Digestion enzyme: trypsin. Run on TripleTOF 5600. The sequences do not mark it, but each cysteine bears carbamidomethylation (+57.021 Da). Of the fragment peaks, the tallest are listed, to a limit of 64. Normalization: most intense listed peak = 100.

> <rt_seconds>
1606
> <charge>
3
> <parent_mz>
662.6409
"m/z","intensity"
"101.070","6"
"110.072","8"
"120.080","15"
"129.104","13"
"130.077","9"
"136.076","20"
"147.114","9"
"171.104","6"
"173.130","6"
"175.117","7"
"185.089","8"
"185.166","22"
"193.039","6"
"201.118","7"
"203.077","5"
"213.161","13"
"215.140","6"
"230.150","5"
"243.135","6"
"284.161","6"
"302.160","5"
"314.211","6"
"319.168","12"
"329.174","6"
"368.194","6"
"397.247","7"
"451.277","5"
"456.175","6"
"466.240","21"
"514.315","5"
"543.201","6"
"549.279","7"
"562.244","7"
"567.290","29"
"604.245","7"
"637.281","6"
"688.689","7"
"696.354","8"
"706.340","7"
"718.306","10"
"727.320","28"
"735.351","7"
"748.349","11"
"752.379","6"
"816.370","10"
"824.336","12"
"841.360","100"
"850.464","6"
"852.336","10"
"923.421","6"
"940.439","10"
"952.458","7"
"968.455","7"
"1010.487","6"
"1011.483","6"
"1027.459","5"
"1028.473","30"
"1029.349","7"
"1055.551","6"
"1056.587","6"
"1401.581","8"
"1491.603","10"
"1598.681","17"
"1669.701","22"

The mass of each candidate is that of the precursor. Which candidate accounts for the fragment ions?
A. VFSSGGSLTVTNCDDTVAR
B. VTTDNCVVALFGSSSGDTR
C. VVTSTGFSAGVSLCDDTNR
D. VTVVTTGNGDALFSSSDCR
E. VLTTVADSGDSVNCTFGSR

Answer: E
Matched b and y ion counts: 1 for A, 1 for B, 1 for C, 1 for D and 12 for E.

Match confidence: 0.90
Annotation: 175.12 is y1+, 319.17 is y3+, 466.24 is y4+, 567.29 is y5+, 727.32 is y6+, 841.36 is y7+, 940.44 is y8+, 1027.46 is y9+, 1401.58 is y13+, 213.16 is b2+, 314.21 is b3+, 514.32 is b5+, 549.28 is y5-H2O+, 824.34 is y7-NH3+, 923.42 is y8-NH3+, 397.25 is b4-H2O+, 1028.47 is b11-H2O+, 185.17 is a2+, 215.14 is int(LT), 120.08 is Imm-F